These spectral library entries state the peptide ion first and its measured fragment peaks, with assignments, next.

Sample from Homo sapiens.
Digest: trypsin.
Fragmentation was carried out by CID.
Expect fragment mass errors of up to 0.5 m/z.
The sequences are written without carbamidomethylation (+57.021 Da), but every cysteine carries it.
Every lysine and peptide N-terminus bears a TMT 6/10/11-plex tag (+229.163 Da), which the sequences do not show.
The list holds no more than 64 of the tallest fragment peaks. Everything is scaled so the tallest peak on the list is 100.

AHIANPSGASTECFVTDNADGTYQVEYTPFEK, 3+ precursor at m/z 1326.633
mz 736.4 intensity 39 "b5";
mz 749.5 intensity 100 "y4";
mz 750.5 intensity 23 "y4 isotope";
mz 850.5 intensity 38 "y5";
mz 851.6 intensity 14 "y5 isotope";
mz 886.7 intensity 14 "b15++";
mz 994.7 intensity 37 "b17++";
mz 1013.6 intensity 30 "y6";
mz 1014.6 intensity 18 "y6 isotope";
mz 1051.8 intensity 23 "b18++";
mz 1087.2 intensity 16 "b19++";
mz 1135.9 intensity 25;
mz 1142.6 intensity 61 "y7";
mz 1143.6 intensity 44 "y7 isotope";
mz 1144.8 intensity 95 "b20++";
mz 1145.8 intensity 17;
mz 1173.2 intensity 19 "b21++";
mz 1214.8 intensity 23 "b22-H2O++";
mz 1223.5 intensity 25 "b22++";
mz 1224.5 intensity 18;
mz 1241.7 intensity 27 "y8";
mz 1242.8 intensity 26 "y8 isotope";
mz 1247.8 intensity 16;
mz 1252.5 intensity 20;
mz 1262.2 intensity 13;
mz 1265.7 intensity 13;
mz 1267.8 intensity 14;
mz 1274.5 intensity 13;
mz 1276.8 intensity 23;
mz 1280.7 intensity 23;
mz 1294.5 intensity 18;
mz 1296.6 intensity 32;
mz 1305.4 intensity 14 "b23++";
mz 1306.4 intensity 25;
mz 1309.5 intensity 20;
mz 1344.3 intensity 14;
mz 1355.9 intensity 22;
mz 1359.6 intensity 13;
mz 1362.1 intensity 38;
mz 1366.0 intensity 15;
mz 1366.8 intensity 14;
mz 1369.5 intensity 60 "b24++";
mz 1370.6 intensity 31;
mz 1379.1 intensity 19;
mz 1397.0 intensity 14;
mz 1410.6 intensity 16;
mz 1419.0 intensity 53 "b25++";
mz 1419.8 intensity 28;
mz 1474.9 intensity 15;
mz 1483.1 intensity 19 "b26++";
mz 1483.9 intensity 41;
mz 1532.9 intensity 19 "y10";
mz 1565.3 intensity 77;
mz 1606.7 intensity 51;
mz 1607.4 intensity 51;
mz 1615.7 intensity 60 "b28++";
mz 1616.5 intensity 38;
mz 1622.2 intensity 34;
mz 1690.9 intensity 39 "y12";
mz 1692.0 intensity 26 "y12 isotope";
mz 1772.1 intensity 21;
mz 1773.1 intensity 18;
mz 1802.7 intensity 16;
mz 1805.9 intensity 14 "y13"
ID confidence: firm

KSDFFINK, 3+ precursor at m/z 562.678
mz 230.2 intensity 5;
mz 280.5 intensity 2;
mz 294.3 intensity 3;
mz 346.7 intensity 3;
mz 359.5 intensity 5;
mz 368.0 intensity 3;
mz 376.3 intensity 5 "y1";
mz 394.7 intensity 6;
mz 395.4 intensity 100 "b3++";
mz 415.3 intensity 2;
mz 454.9 intensity 2;
mz 468.9 intensity 13 "b4++";
mz 471.3 intensity 7;
mz 472.4 intensity 3;
mz 473.3 intensity 5 "y2-NH3";
mz 490.3 intensity 19 "y2";
mz 491.4 intensity 6 "y2 isotope";
mz 500.7 intensity 3;
mz 528.5 intensity 15;
mz 530.2 intensity 2;
mz 541.6 intensity 2;
mz 542.5 intensity 23 "b5++";
mz 543.4 intensity 3;
mz 545.4 intensity 2;
mz 546.4 intensity 3;
mz 547.5 intensity 3;
mz 548.6 intensity 2;
mz 550.5 intensity 3 "y7++";
mz 551.7 intensity 5;
mz 552.9 intensity 3;
mz 553.9 intensity 3;
mz 555.1 intensity 2;
mz 556.0 intensity 2;
mz 557.0 intensity 14 "precursor-H2O+++";
mz 585.0 intensity 6;
mz 599.0 intensity 15 "b6++";
mz 600.0 intensity 4;
mz 603.4 intensity 11 "y3";
mz 604.3 intensity 3 "y3 isotope";
mz 607.8 intensity 3;
mz 632.5 intensity 3;
mz 633.5 intensity 3;
mz 635.3 intensity 2;
mz 656.1 intensity 11 "b7++";
mz 657.0 intensity 4;
mz 664.9 intensity 4;
mz 668.4 intensity 3;
mz 729.1 intensity 4;
mz 750.5 intensity 8 "y4";
mz 751.5 intensity 3 "y4 isotope";
mz 755.8 intensity 3;
mz 756.5 intensity 7;
mz 757.7 intensity 5;
mz 764.8 intensity 28;
mz 765.7 intensity 37;
mz 766.6 intensity 25;
mz 767.5 intensity 3;
mz 780.4 intensity 2;
mz 789.5 intensity 3 "b3";
mz 896.6 intensity 2;
mz 897.6 intensity 32 "y5";
mz 898.5 intensity 16 "y5 isotope";
mz 899.5 intensity 3;
mz 1083.8 intensity 3 "b5"
ID confidence: firm

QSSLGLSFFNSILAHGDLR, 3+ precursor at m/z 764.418
mz 288.3 intensity 12 "y2";
mz 376.3 intensity 10;
mz 489.4 intensity 8;
mz 587.0 intensity 6;
mz 597.3 intensity 6 "y5";
mz 612.8 intensity 16 "y11-H2O++";
mz 613.4 intensity 13;
mz 639.4 intensity 5;
mz 644.4 intensity 8;
mz 645.3 intensity 6;
mz 668.3 intensity 8 "y6";
mz 687.7 intensity 8;
mz 690.5 intensity 7;
mz 699.6 intensity 7 "b11++";
mz 717.8 intensity 5;
mz 722.1 intensity 5;
mz 726.1 intensity 6;
mz 728.2 intensity 5;
mz 729.3 intensity 5;
mz 730.3 intensity 12;
mz 732.2 intensity 9;
mz 733.0 intensity 8;
mz 734.1 intensity 5;
mz 735.0 intensity 5;
mz 737.3 intensity 7;
mz 738.2 intensity 5;
mz 738.8 intensity 8 "y13++";
mz 739.6 intensity 6;
mz 740.7 intensity 7;
mz 741.4 intensity 7;
mz 742.2 intensity 6;
mz 743.2 intensity 6;
mz 744.1 intensity 18;
mz 746.4 intensity 11;
mz 747.3 intensity 60 "b12-H2O++";
mz 748.3 intensity 25;
mz 749.9 intensity 6;
mz 750.7 intensity 12;
mz 751.7 intensity 7;
mz 752.7 intensity 63;
mz 753.3 intensity 100;
mz 754.4 intensity 21;
mz 755.7 intensity 20;
mz 756.5 intensity 10;
mz 757.5 intensity 19;
mz 758.4 intensity 7;
mz 772.5 intensity 10;
mz 781.5 intensity 9 "y7";
mz 782.4 intensity 6;
mz 815.5 intensity 5 "b6";
mz 884.4 intensity 14 "b7-H2O";
mz 885.2 intensity 9 "b7-H2O isotope";
mz 893.3 intensity 10;
mz 894.3 intensity 7;
mz 900.6 intensity 5;
mz 901.5 intensity 5;
mz 902.6 intensity 7 "b7";
mz 916.7 intensity 5 "b15++";
mz 949.9 intensity 17;
mz 950.6 intensity 12;
mz 987.7 intensity 4;
mz 1002.8 intensity 64 "b17++";
mz 1003.6 intensity 29;
mz 1059.7 intensity 7
ID confidence: firm

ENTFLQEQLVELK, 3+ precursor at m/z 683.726
mz 313.3 intensity 2;
mz 359.4 intensity 2;
mz 375.5 intensity 3;
mz 376.4 intensity 60 "y1";
mz 377.3 intensity 12 "y1 isotope";
mz 415.3 intensity 3;
mz 429.2 intensity 2;
mz 471.3 intensity 2;
mz 489.4 intensity 24 "y2";
mz 490.4 intensity 7 "y2 isotope";
mz 546.4 intensity 3;
mz 599.4 intensity 2 "y8-H2O++";
mz 600.4 intensity 4 "y3-H2O";
mz 601.4 intensity 2 "y3-H2O isotope";
mz 610.5 intensity 11 "b8++";
mz 611.3 intensity 3;
mz 618.4 intensity 27 "y3";
mz 619.4 intensity 11 "y3 isotope";
mz 620.4 intensity 3;
mz 640.1 intensity 2;
mz 648.8 intensity 1;
mz 653.2 intensity 2;
mz 654.2 intensity 2;
mz 657.8 intensity 2;
mz 658.5 intensity 2;
mz 666.2 intensity 4;
mz 667.1 intensity 70 "b9++";
mz 668.0 intensity 14;
mz 668.7 intensity 2;
mz 671.8 intensity 2;
mz 672.7 intensity 2;
mz 674.3 intensity 2;
mz 675.1 intensity 5;
mz 676.0 intensity 2;
mz 699.5 intensity 2 "y4-H2O";
mz 707.7 intensity 3;
mz 708.4 intensity 2;
mz 715.8 intensity 3;
mz 716.6 intensity 99 "b10++";
mz 717.5 intensity 41 "y4";
mz 718.5 intensity 7 "y4 isotope";
mz 719.6 intensity 2;
mz 720.5 intensity 2;
mz 721.4 intensity 3 "b4";
mz 772.4 intensity 4;
mz 781.1 intensity 100 "b11++";
mz 782.0 intensity 25;
mz 782.8 intensity 2;
mz 828.8 intensity 2;
mz 830.6 intensity 3 "y5";
mz 834.5 intensity 4 "b5";
mz 835.5 intensity 2 "b5 isotope";
mz 836.8 intensity 3;
mz 837.7 intensity 77 "b12++";
mz 838.5 intensity 21;
mz 840.6 intensity 2;
mz 962.6 intensity 5 "b6";
mz 963.6 intensity 3 "b6 isotope";
mz 1091.6 intensity 1 "b7";
mz 1092.6 intensity 1;
mz 1219.6 intensity 3 "b8";
mz 1220.6 intensity 2 "b8 isotope";
mz 1332.7 intensity 2 "b9";
mz 1333.8 intensity 2 "b9 isotope"
ID confidence: firm

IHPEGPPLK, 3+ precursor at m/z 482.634
mz 230.2 intensity 17;
mz 243.1 intensity 10;
mz 259.2 intensity 9;
mz 294.0 intensity 16;
mz 312.2 intensity 12;
mz 339.9 intensity 12;
mz 342.4 intensity 60 "y4++";
mz 343.3 intensity 25;
mz 353.5 intensity 40 "b4++";
mz 354.4 intensity 14;
mz 370.6 intensity 9;
mz 375.4 intensity 9;
mz 376.3 intensity 100 "y1";
mz 377.3 intensity 23 "y1 isotope";
mz 381.3 intensity 8;
mz 382.4 intensity 23 "b5++";
mz 430.7 intensity 30;
mz 431.7 intensity 20;
mz 446.3 intensity 10;
mz 447.5 intensity 13;
mz 451.1 intensity 9;
mz 452.4 intensity 32 "a2";
mz 453.3 intensity 9;
mz 456.0 intensity 15;
mz 457.1 intensity 9;
mz 460.0 intensity 9;
mz 461.3 intensity 22;
mz 462.1 intensity 9;
mz 462.8 intensity 15;
mz 464.3 intensity 27;
mz 465.5 intensity 41;
mz 466.8 intensity 28;
mz 467.8 intensity 20;
mz 470.6 intensity 9;
mz 472.6 intensity 10;
mz 473.6 intensity 87;
mz 474.3 intensity 69;
mz 475.5 intensity 45;
mz 476.6 intensity 37;
mz 489.4 intensity 40 "y2";
mz 490.3 intensity 48;
mz 491.4 intensity 11;
mz 520.2 intensity 13;
mz 521.0 intensity 9;
mz 534.4 intensity 14;
mz 560.7 intensity 8;
mz 574.4 intensity 8;
mz 586.4 intensity 49 "y3";
mz 587.4 intensity 18 "y3 isotope";
mz 588.3 intensity 23;
mz 589.2 intensity 15;
mz 644.2 intensity 14;
mz 645.3 intensity 19;
mz 646.6 intensity 12;
mz 652.4 intensity 31;
mz 653.3 intensity 9;
mz 683.5 intensity 12 "y4";
mz 706.4 intensity 19 "b4";
mz 722.0 intensity 12;
mz 740.5 intensity 27 "y5";
mz 741.5 intensity 13 "y5 isotope";
mz 763.4 intensity 18 "b5";
mz 764.5 intensity 8 "b5 isotope";
mz 765.5 intensity 11
ID confidence: firm